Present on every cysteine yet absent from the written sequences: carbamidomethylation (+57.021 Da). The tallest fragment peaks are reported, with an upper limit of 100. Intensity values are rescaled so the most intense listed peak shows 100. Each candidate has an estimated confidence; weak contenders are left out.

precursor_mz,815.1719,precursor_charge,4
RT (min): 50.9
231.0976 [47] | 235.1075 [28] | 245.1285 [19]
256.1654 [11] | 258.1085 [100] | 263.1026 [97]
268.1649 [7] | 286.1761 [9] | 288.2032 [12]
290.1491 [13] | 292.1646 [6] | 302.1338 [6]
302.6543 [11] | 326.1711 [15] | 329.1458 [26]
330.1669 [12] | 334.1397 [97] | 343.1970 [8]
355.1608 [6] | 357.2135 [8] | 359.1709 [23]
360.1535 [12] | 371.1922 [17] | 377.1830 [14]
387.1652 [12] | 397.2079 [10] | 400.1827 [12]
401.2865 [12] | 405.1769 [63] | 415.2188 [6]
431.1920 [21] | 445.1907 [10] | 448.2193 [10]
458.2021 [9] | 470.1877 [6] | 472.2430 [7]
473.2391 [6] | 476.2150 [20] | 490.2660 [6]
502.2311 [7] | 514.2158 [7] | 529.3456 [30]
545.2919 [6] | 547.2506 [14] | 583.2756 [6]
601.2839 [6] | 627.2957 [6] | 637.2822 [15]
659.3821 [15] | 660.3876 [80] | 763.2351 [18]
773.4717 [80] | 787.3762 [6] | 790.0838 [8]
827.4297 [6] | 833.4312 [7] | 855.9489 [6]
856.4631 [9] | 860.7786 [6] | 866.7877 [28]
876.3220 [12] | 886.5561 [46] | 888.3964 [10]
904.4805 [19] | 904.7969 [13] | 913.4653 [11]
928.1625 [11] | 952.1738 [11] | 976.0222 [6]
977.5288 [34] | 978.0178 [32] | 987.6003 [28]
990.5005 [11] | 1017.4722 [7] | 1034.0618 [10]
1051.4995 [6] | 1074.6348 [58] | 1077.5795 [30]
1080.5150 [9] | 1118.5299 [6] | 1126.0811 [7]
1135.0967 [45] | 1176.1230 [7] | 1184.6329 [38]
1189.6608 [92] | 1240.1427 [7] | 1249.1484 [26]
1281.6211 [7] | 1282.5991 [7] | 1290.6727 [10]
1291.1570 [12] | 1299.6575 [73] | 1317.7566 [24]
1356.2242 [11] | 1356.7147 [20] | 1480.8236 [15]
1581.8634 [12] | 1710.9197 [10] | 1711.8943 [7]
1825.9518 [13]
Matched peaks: [(231.0976, "internal TE"), (235.1075, "internal FD-CO"), (256.1654, "internal AAI"), (258.1085, "internal DAA"), (263.1026, "internal FD"), (268.1649, "internal AIT-H2O"), (286.1761, "internal AIT"), (288.2032, "y2"), (290.1491, "b3"), (292.1646, "internal YK"), (302.1338, "internal VDS"), (330.1669, "internal TEV"), (334.1397, "internal AFD"), (357.2135, "internal IKD"), (371.1922, "internal DAAI"), (377.1830, "a4"), (387.1652, "b4-H2O"), (401.2865, "y3"), (405.1769, "b4"), (415.2188, "internal AITE"), (445.1907, "internal TEVD"), (448.2193, "a5"), (458.2021, "b5-H2O"), (476.2150, "b5"), (529.3456, "y4"), (547.2506, "b6"), (659.3821, "y11 2+"), (660.3876, "y5"), (773.4717, "y6"), (790.0838, "y20 3+"), (855.9489, "y14 2+"), (866.7877, "y22 3+"), (886.5561, "y7"), (904.4805, "y23 3+"), (913.4653, "y15 2+"), (928.1625, "y24 3+"), (977.5288, "y16 2+"), (987.6003, "y8"), (1034.0618, "y17 2+"), (1074.6348, "y9"), (1077.5795, "y18 2+"), (1126.0811, "y19-H2O 2+"), (1135.0967, "y19 2+"), (1176.1230, "y20-NH3 2+"), (1184.6329, "y20 2+"), (1189.6608, "y10"), (1240.1427, "y21-H2O 2+"), (1249.1484, "y21 2+"), (1290.6727, "y22-H2O 2+"), (1299.6575, "b24 2+"), (1317.7566, "y11"), (1356.2242, "y23 2+"), (1356.7147, "y23 2+ 13C"), (1480.8236, "y12"), (1581.8634, "y13"), (1710.9197, "y14"), (1825.9518, "y15")]
Sequences that fit:
1. AAFDAAITEVDSIKDETYKDSTLIMQLLR, probability 99%
Mods: none; Elemental formula: C143H233N35O49S; Precursor error: +1.5 ppm; Bonds covered: 25 of 28; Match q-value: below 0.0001; Neutral mass: 3256.658 Da; Residues whose order the peaks leave open: A1-F3, L28-R29

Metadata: Organism(s): Echinococcus multilocularis. Recorded for this sample: material: metacestode vesicle tissue; method: nanoLC C18, Q Exactive, data-dependent label-free. Protein cleavage by trypsin. Precursor fragmentation: HCD.